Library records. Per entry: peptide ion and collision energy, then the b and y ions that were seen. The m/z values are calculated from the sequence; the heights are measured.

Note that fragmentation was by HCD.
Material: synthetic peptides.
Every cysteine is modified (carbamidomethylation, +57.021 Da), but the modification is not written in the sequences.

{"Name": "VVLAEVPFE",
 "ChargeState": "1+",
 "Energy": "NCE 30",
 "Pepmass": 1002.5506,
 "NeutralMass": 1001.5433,
 "msms": [[199.144,30,"b2"],[295.129,22,"y2"],[312.228,32,"b3"],[383.265,31,"b4"],[392.182,78,"y3"],[491.250,17,"y4"],[512.308,100,"b5"],[611.376,10,"b6"]]}

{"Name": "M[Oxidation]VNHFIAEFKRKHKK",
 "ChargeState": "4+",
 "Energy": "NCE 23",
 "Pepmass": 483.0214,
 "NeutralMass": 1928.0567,
 "msms": [[147.113,17,"y1"],[323.144,17,"b5 2+"],[477.958,25,"y11 3+"],[486.317,17,"y7 2+"],[498.213,17,"b4"],[523.644,8,"y12 3+"],[550.838,17,"y8 2+"],[561.658,100,"y13 3+"],[586.357,100,"y9 2+"],[594.681,33,"y14 3+"],[642.899,42,"y10 2+"],[645.281,17,"b5"],[716.433,8,"y11 2+"]]}

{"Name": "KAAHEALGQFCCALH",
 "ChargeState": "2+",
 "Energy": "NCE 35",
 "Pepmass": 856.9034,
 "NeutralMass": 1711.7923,
 "msms": [[156.077,100,"y1"],[269.161,20,"y2"],[271.176,3,"b3"],[340.198,9,"y3"],[408.235,13,"b4"],[453.743,5,"b9 2+"],[500.229,7,"y4"],[527.277,5,"b10 2+"],[537.278,9,"b5"],[607.293,3,"b11 2+"],[608.315,9,"b6"],[660.259,6,"y5"],[687.308,2,"b12 2+"],[721.399,10,"b7"],[721.819,4,"y12 2+"],[722.827,2,"b13 2+"],[778.421,4,"b8"],[807.328,5,"y6"],[906.479,9,"b9"],[992.408,10,"y8"],[1053.548,4,"b10"],[1105.492,5,"y9"],[1176.529,7,"y10"],[1213.578,2,"b11"],[1305.571,4,"y11"],[1444.646,1,"b13"]]}

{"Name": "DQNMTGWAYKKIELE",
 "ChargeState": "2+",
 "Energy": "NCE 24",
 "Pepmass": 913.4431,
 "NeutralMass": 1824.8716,
 "msms": [[148.060,20,"y1"],[244.093,50,"b2"],[261.145,26,"y2"],[358.136,68,"b3"],[390.187,14,"y3"],[489.176,24,"b4"],[503.271,7,"y4"],[590.224,16,"b5"],[631.366,22,"y5"],[647.245,6,"b6"],[669.359,8,"y11 2+"],[718.853,24,"b12 2+"],[734.879,6,"y12 2+"],[759.461,16,"y6"],[783.375,77,"b13 2+"],[791.900,28,"y13 2+"],[833.325,13,"b7"],[839.917,100,"b14 2+"],[855.930,54,"y14 2+"],[922.524,25,"y7"],[993.562,26,"y8"],[1067.425,10,"b9"],[1179.641,6,"y9"],[1236.662,20,"y10"],[1323.615,7,"b11"],[1337.710,15,"y11"],[1436.699,5,"b12"]]}

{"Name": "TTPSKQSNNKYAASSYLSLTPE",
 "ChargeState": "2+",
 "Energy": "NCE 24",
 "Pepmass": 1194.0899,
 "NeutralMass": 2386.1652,
 "msms": [[245.113,10,"y2"],[346.161,7,"y3"],[546.277,1,"y5"],[643.341,2,"b6"],[659.361,2,"y6"],[921.455,7,"b17 2+"],[958.459,1,"b9"],[964.971,9,"b18 2+"],[1021.513,21,"b19 2+"],[1072.037,100,"b20 2+"],[1086.554,3,"b10"],[1093.042,15,"y20 2+"],[1120.563,4,"b21 2+"],[1249.617,1,"b11"],[1320.654,3,"b12"],[1391.691,2,"b13"],[1478.723,1,"b14"],[1841.903,1,"b17"]]}

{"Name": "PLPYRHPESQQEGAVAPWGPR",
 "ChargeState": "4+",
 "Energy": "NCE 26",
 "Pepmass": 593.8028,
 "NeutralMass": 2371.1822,
 "msms": [[211.144,7,"b2"],[306.666,56,"y5 2+"],[329.193,7,"y3"],[342.185,15,"y6 2+"],[488.241,7,"b12 3+"],[507.248,15,"b13 3+"],[515.273,11,"y4"],[530.927,11,"b14 3+"],[603.307,4,"b10 2+"],[612.325,96,"y5"],[667.336,15,"b11 2+"],[683.362,37,"y6"],[731.857,11,"b12 2+"],[760.368,52,"b13 2+"],[782.431,11,"y7"],[795.887,100,"b14 2+"],[845.421,37,"b15 2+"],[880.939,15,"b16 2+"],[910.489,7,"y9"]]}

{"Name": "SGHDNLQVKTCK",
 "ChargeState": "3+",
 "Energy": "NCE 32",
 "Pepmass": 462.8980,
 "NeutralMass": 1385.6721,
 "msms": [[145.061,10,"b2"],[147.113,40,"y1"],[256.098,3,"b5 2+"],[268.647,10,"y4 2+"],[282.120,21,"b3"],[307.143,46,"y2"],[312.640,16,"b6 2+"],[318.181,12,"y5 2+"],[376.670,7,"b7 2+"],[382.210,3,"y6 2+"],[397.147,24,"b4"],[408.191,100,"y3"],[438.752,9,"y7 2+"],[495.774,10,"y8 2+"],[511.190,75,"b5"],[536.286,78,"y4"],[540.775,6,"b10 2+"],[553.287,36,"y9 2+"],[620.791,4,"b11 2+"],[621.817,17,"y10 2+"],[624.274,61,"b6"],[635.354,71,"y5"],[650.327,3,"y11 2+"],[752.332,22,"b7"],[763.413,16,"y6"],[851.401,7,"b8"],[876.497,3,"y7"],[979.496,3,"b9"],[990.540,2,"y8"],[1105.567,2,"y9"]]}